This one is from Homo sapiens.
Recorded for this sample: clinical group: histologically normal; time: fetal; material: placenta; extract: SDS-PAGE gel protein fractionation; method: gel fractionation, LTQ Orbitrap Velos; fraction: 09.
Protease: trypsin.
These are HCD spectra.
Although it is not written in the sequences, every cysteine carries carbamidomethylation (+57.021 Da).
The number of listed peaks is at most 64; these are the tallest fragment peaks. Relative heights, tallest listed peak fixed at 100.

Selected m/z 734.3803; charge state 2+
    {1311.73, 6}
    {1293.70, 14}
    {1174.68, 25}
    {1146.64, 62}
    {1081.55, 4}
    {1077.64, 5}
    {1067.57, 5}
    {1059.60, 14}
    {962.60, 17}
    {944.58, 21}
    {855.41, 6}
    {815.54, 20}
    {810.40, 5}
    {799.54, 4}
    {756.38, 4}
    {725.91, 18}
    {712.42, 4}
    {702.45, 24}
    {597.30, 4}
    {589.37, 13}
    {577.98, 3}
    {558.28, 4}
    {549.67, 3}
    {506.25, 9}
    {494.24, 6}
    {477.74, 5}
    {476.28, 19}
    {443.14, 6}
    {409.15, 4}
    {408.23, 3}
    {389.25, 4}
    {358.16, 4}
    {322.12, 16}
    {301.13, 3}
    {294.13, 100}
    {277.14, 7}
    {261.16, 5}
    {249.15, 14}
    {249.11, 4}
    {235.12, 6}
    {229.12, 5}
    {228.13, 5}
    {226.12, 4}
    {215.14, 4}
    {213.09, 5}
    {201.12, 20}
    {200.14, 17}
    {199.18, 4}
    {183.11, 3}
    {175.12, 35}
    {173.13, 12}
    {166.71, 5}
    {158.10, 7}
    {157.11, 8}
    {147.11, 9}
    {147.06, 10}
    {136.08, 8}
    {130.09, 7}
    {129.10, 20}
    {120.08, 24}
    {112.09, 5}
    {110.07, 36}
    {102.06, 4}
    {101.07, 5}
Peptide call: [Carbamyl]-MFSDEILLSLTR, high, 99%
Cleavages seen: 10 of 11 | Measured neutral mass: 1466.746 Da | Order not shown by the fragments: L10-T11
Fragment assignments: {"294.13": "a2", "1146.64": "y10", "175.12": "y1", "702.45": "y6", "120.08": "imm(F)", "944.58": "y8", "815.54": "y7", "201.12": "LS internal", "476.28": "y4", "322.12": "b2", "1059.60": "y9", "1293.70": "y11", "589.37": "y5", "173.13": "LS-CO internal", "147.06": "a1", "157.11": "y1-H2O", "112.09": "imm(R-NH3)", "409.15": "b3", "358.16": "DEI internal", "389.25": "y3", "215.14": "LT internal", "102.06": "imm(E)", "183.11": "LS-H2O internal"}